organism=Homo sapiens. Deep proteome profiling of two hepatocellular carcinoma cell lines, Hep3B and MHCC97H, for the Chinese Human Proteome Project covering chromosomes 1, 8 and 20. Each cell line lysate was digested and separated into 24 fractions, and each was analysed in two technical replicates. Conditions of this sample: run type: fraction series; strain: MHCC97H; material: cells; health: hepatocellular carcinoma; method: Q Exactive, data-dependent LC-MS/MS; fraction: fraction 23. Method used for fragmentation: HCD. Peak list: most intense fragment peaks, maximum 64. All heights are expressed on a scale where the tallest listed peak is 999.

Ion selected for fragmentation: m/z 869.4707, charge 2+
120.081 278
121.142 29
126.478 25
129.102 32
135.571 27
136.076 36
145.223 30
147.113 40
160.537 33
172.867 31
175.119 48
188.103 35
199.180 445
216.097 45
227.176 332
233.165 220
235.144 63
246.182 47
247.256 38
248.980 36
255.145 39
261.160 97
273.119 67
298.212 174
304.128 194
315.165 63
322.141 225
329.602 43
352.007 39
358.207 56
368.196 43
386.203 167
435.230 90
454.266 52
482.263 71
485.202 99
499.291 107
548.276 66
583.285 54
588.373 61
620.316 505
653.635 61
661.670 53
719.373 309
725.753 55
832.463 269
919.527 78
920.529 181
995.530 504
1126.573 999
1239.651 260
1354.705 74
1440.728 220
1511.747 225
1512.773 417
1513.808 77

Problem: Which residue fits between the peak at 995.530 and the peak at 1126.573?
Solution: The gap amounts to 131.043; the matching residue is methionine (M) at residue mass 131.040.

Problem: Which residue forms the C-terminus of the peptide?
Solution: Arginine (R)

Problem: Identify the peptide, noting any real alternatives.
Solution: IIASNIMYIVGQYPR (near certain)

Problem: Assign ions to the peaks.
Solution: 136.076 imm Y, 175.119 y1, 199.180 a2, 227.176 b2, 255.145 y2-NH3, 273.119 ASN internal, 298.212 b3, 315.165 SNI internal, 386.203 IASN internal, 435.230 y3, 482.263 b5-NH3, 499.291 b5, 620.316 y5, 719.373 y6, 832.463 y7, 995.530 y8, 1126.573 y9, 1239.651 y10, 1440.728 y12, 1511.747 y13

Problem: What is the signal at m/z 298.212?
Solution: Peak at m/z 298.212, assigned b3: the first 3 residues (IIA), charge 1+.